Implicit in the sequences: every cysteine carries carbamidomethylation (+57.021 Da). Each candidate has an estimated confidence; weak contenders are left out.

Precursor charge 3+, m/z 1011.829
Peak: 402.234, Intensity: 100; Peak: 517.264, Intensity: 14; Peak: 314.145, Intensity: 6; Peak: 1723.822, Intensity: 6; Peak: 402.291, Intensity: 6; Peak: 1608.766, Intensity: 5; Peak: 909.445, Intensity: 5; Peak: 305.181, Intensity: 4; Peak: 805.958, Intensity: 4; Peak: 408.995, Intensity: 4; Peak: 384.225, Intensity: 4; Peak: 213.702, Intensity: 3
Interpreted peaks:
- 305.181: y3
- 402.234: y4
- 517.264: y5
- 314.145: b3
- 1608.766: b14
- 1723.822: b15
- 384.225: y4-H2O
First choice: NAQGEVDLHRPYIDDLTRPNPDDPTGK
Match probability: 0.60
Precursor neutral mass: 3032.465 Da

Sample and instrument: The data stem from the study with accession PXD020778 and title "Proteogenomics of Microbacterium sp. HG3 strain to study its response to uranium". Sampled organism(s): Microbacterium sp. Sample conditions: strain: HG3. Proteins were proteolysed with trypsin. Spectrometer: Q Exactive HF.